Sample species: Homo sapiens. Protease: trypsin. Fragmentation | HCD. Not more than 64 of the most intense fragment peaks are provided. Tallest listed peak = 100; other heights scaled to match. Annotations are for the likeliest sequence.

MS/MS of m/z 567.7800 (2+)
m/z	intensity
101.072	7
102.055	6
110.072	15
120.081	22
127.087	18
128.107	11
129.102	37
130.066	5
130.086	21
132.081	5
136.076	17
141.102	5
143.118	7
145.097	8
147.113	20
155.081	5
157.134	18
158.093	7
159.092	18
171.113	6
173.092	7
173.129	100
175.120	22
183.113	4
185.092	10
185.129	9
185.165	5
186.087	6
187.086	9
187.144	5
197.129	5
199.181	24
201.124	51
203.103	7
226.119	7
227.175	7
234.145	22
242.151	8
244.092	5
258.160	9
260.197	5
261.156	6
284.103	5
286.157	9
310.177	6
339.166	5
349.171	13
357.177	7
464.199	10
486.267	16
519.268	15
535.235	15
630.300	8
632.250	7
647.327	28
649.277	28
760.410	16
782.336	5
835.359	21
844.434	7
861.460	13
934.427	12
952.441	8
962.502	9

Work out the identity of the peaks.
147.113 y_1, 234.145 y_2, 349.171 y_3, 464.199 y_4, 535.235 y_5, 649.277 y_6, 835.359 y_7, 934.427 y_8, 201.124 b_2, 486.267 b_4, 129.102 y_1-H2O, 130.086 y_1-NH3, 632.250 y_6-NH3, 183.113 b_2-H2O, 173.129 a_2, 158.093 internal-NA-CO, 186.087 internal-NA, 258.160 internal-VW-CO, 286.157 internal-VW, 159.092 Imm-W

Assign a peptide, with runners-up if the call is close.
SIVWNADDSK, probable, 90%

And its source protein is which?
Cilia- and flagella-associated protein 57 (CFAP57, Q96MR6), residues 517 to 526.